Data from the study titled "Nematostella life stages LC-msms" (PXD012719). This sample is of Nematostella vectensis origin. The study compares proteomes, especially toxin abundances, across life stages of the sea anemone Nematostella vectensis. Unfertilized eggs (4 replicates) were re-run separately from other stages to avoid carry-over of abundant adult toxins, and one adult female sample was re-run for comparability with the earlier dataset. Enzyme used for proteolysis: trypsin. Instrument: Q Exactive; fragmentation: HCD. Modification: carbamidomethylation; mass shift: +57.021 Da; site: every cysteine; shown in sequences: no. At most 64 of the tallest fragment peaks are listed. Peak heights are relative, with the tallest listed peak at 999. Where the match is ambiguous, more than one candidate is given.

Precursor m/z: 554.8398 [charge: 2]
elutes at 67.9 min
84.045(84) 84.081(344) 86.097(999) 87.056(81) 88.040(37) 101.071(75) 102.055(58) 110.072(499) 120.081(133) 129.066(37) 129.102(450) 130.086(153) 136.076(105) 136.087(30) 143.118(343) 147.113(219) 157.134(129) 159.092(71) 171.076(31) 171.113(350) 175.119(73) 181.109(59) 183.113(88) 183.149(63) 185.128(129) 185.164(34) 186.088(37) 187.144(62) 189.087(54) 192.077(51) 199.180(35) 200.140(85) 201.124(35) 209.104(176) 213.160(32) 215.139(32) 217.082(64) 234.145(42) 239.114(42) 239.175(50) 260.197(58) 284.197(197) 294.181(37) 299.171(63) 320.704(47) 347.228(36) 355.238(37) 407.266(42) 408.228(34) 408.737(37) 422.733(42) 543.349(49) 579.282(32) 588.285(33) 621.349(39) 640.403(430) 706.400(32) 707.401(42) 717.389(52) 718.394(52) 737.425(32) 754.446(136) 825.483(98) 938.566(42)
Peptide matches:
1. AVLANPPVLSK | 99%
PTMs: none
Monoisotopic mass: 1107.6652 Da
Matched intensity: 66%
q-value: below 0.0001
Organism: Nematostella vectensis
Stretches of unproven order: A1-V2, P7-V8
Fragment ions:
84.045(84)[none] 84.081(344)[imm. K-NH3] 86.097(999)[imm. L/I] 87.056(81)[imm. N] 88.040(37)[none] 101.071(75)[none] 102.055(58)[none] 110.072(499)[none] 120.081(133)[none] 129.066(37)[none] 129.102(450)[y1-H2O] 130.086(153)[y1-NH3] 136.076(105)[none] 136.087(30)[none] 143.118(343)[a2] 147.113(219)[y1] 157.134(129)[int LA-CO] 159.092(71)[none] 171.076(31)[none] 171.113(350)[b2] 175.119(73)[none] 181.109(59)[none] 183.113(88)[int LS-H2O] 183.149(63)[none] 185.128(129)[int LA] 185.164(34)[int VL-CO] 186.088(37)[int AN] 187.144(62)[none] 189.087(54)[none] 192.077(51)[none] 199.180(35)[none] 200.140(85)[none] 201.124(35)[int LS] 209.104(176)[none] 213.160(32)[int VL] 215.139(32)[none] 217.082(64)[none] 234.145(42)[y2] 239.114(42)[none] 239.175(50)[none] 260.197(58)[none] 284.197(197)[b3] 294.181(37)[int PPV] 299.171(63)[int LAN] 320.704(47)[y6(2+)] 347.228(36)[y3] 355.238(37)[b4] 407.266(42)[int PPVL] 408.228(34)[none] 408.737(37)[none] 422.733(42)[none] 543.349(49)[y5] 579.282(32)[none] 588.285(33)[none] 621.349(39)[none] 640.403(430)[y6] 706.400(32)[none] 707.401(42)[none] 717.389(52)[none] 718.394(52)[none] 737.425(32)[y7-NH3] 754.446(136)[y7] 825.483(98)[y8] 938.566(42)[y9]